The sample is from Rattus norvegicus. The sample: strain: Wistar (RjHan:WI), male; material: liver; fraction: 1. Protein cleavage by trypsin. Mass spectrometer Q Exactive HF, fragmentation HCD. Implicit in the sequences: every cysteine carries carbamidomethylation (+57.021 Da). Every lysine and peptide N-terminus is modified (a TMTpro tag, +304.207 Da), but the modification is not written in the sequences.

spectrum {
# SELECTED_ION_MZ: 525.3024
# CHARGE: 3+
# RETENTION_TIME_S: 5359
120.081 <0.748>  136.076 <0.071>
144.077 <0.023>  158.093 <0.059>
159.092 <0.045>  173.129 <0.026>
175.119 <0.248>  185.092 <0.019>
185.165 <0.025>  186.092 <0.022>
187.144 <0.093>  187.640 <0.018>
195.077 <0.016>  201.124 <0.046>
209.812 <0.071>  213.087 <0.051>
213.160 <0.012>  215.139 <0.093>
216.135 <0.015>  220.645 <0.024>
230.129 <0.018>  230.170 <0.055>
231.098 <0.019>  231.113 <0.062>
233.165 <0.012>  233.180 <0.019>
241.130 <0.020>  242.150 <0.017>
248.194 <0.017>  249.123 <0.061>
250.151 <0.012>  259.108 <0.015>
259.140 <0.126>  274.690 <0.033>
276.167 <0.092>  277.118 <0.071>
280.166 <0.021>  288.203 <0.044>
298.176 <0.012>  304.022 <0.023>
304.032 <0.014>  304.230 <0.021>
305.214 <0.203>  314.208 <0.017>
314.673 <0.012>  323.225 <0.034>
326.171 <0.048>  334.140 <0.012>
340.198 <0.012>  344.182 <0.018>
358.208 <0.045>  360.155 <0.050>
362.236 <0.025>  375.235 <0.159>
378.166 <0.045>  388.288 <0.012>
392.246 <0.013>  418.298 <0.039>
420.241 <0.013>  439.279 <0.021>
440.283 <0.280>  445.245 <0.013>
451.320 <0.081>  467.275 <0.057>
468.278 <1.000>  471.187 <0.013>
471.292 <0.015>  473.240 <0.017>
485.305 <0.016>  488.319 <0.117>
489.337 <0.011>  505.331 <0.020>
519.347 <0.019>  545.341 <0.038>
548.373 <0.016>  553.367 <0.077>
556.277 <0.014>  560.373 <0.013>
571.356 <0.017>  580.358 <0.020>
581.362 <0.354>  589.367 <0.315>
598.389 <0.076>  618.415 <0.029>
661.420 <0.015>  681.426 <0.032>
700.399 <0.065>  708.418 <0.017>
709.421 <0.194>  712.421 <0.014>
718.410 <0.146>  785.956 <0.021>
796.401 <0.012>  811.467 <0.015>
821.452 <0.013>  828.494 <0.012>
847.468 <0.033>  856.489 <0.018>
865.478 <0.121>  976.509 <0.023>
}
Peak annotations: b1 (468.28), F immonium (120.08), b2 (581.36), y5 (589.37), a1 (440.28), y1 (175.12), intact tag (305.21), b3 (709.42), y3 (375.24), y6 (718.41), y2-NH3 (259.14), y7 (865.48), y4 (488.32), int(TL) (215.14), int(TL-CO) (187.14), y2 (276.17), a2 (553.37), Y immonium (136.08), int(FE) (277.12), y6-H2O (700.40), int(FE-CO) (249.12), y1-NH3 (158.09), int(ET-H2O) (213.09), int(FET-H2O) (360.16), int(ETL-H2O) (326.17), int(VT) (201.12), y3-NH3 (358.21), int(FET) (378.17), y7-H2O (847.47), a3 (681.43), int(VT-CO) (173.13), int(LV-CO) (185.17), y8-NH3 (976.51), int(ET) (231.10), int(ETL) (344.18), b4 (856.49), int(TLV) (314.21), int(IQ) (242.15), y5-H2O (571.36), int(FE-H2O) (259.11), y4-NH3 (471.29), int(LV) (213.16), a4 (828.49)
Possible sequences: {"YIQFETLVTR": 0.99}
Theoretical neutral mass: 1572.8836 Da; Error: +1.1 ppm; Source protein: Flavin-containing monooxygenase 3 (Fmo3, Q9EQ76); Protein positions: 103-112; Observed mass: 1572.885 Da